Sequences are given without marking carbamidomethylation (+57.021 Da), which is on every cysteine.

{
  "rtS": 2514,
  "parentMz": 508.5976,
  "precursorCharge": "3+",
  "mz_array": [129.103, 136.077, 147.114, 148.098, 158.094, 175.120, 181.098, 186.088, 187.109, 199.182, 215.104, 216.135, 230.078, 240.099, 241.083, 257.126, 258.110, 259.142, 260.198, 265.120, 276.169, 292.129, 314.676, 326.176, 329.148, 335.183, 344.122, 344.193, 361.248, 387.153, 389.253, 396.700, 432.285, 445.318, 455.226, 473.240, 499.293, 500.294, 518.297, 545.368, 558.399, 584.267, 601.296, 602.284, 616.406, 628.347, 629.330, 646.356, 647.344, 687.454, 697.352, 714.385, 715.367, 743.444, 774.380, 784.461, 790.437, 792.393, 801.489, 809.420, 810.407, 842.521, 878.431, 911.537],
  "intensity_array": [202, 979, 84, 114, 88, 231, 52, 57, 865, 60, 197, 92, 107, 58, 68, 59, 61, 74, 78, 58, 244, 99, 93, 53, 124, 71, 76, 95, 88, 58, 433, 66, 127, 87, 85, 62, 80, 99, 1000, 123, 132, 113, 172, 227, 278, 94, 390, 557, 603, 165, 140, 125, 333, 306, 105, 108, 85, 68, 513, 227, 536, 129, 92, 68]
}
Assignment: SKQQ[+0.9840]EIYQELTR
Probability: 90%
Other candidates: SKQ[+0.9840]QEIYQELTR, probability 5%
Calculated mass: 1522.7627 Da
Backbone bonds with an ion: 10 of 11
Protein: CD209 antigen (CD209, Q9NNX6)
Organism: Homo sapiens
Observed mass: 1522.771 Da
Explained peaks (top candidate):
mz,ion
136.077,imm(Y)
158.094,y1-NH3
175.120,y1
216.135,b2
258.110,internal QQ[+0.9840]
259.142,y2-NH3
276.169,y2
292.129,internal YQ
314.676,y5-H2O^2+
344.193,b3
387.153,internal QQ[+0.9840]E
389.253,y3
396.700,y6-NH3^2+
455.226,b4-H2O
473.240,b4
518.297,y4
584.267,b5-H2O
602.284,b5
628.347,y5-H2O
629.330,y5-NH3
646.356,y5
697.352,b6-H2O
715.367,b6
792.393,y6-NH3
809.420,y6
878.431,b7

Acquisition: The material is from Homo sapiens. Digestion protease: trypsin. Dissociation method: HCD.